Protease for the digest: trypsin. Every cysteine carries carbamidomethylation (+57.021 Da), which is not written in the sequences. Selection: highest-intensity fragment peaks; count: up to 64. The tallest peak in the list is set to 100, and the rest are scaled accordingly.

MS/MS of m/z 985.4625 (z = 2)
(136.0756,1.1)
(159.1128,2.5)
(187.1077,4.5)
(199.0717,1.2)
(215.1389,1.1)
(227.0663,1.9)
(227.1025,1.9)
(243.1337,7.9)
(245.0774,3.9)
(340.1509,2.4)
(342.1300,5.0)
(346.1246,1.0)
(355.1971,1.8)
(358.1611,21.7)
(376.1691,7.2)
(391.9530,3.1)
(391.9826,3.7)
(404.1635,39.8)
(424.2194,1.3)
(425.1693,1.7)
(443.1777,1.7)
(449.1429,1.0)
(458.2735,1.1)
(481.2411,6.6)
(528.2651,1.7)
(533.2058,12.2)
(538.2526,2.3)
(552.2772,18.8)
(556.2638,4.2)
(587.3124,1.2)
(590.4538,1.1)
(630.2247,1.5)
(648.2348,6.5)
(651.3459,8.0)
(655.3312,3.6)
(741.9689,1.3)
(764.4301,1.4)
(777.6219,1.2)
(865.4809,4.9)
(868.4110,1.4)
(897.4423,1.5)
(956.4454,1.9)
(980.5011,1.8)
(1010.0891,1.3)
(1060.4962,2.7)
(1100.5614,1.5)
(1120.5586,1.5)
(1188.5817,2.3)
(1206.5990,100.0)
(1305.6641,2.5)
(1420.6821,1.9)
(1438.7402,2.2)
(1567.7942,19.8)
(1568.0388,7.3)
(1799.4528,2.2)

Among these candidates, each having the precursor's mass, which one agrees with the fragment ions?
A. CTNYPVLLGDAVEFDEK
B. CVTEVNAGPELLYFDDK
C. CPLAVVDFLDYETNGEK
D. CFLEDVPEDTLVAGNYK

Answer: D
b and y ion matches: 1 for A, 0 for B, 0 for C and 10 for D.

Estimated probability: 99%
Interpreted peaks: y3 424.2194, y4 481.2411, y5 552.2772, y6 651.3459, y7 764.4301, y8 865.4809, y9 980.5011, y11 1206.5990, y12 1305.6641, y13 1420.6821, y11-H2O 1188.5817, int(TL) 215.1389, int(ED-H2O) 227.0663, int(PE) 227.1025, int(LE) 243.1337, int(ED) 245.0774, int(LED-H2O) 340.1509, int(PED) 342.1300, int(EDT) 346.1246, int(LED) 358.1611, int(PEDT) 443.1777, int(PEDTL) 556.2638, int(PEDTLV) 655.3312, imm. Y 136.0756